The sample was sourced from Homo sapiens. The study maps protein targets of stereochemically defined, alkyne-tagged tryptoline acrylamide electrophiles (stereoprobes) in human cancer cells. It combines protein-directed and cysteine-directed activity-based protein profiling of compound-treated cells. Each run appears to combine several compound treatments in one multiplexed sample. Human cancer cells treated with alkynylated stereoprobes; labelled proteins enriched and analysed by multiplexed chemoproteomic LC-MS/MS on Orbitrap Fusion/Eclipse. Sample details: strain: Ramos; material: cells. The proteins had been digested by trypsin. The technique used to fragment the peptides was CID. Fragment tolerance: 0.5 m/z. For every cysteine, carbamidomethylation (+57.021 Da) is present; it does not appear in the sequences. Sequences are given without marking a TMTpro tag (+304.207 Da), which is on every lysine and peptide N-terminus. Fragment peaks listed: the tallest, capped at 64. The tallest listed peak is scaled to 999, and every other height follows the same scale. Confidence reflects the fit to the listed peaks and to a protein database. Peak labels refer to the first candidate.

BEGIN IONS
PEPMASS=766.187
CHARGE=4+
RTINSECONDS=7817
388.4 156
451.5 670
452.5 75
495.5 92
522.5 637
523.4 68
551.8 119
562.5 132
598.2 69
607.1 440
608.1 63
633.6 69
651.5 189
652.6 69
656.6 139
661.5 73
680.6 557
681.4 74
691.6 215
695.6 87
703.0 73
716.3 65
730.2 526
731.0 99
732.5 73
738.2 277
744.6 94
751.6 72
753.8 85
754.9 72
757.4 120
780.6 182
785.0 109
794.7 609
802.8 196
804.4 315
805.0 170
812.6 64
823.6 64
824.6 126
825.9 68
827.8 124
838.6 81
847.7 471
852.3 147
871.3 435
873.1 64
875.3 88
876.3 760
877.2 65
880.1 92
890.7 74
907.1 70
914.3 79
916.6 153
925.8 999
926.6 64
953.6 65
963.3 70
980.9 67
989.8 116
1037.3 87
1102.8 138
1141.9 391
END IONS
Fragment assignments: 451.5 (y(1) +K), 522.5 (y(2) +A), 651.5 (y(3) +E), 780.6 (y(4) +E), 656.6 (y(6)^2 +VK), 738.2 (y(7)^2 +Y), 802.8 (y(8)^2 +E), 852.3 (y(9)^2 +V), 980.9 (y(11)^2 +QE), 1037.3 (y(12)^2 +I), 890.7 (b(7)), 989.8 (b(8) +V), 495.5 (b(8)^2), 1102.8 (b(9) +I), 680.6 (b(11)^2 +QE), 730.2 (b(12)^2 +V), 794.7 (b(13)^2 +E), 876.3 (b(14)^2 +Y), 925.8 (b(15)^2 +V), 1141.9 (b(16)^2 +K), 633.6 (y(3)-H2O), 607.1 (b(10)-H2O^2 or y(5)^2), 916.6 (y(10)^2 or b(15)-H2O^2), 452.5 (y(1) iso1), 523.4 (y(2) iso1), 652.6 (y(3) iso1)
Plausible peptides:
#1 AGAASLDVIQEVEYVKEEAK, almost certain
Calculated mass: 3060.7165 Da | Explained intensity: 64% | Backbone bonds with an ion: 12 of 19 | Order taken from the database: A1-D7, Q10-E11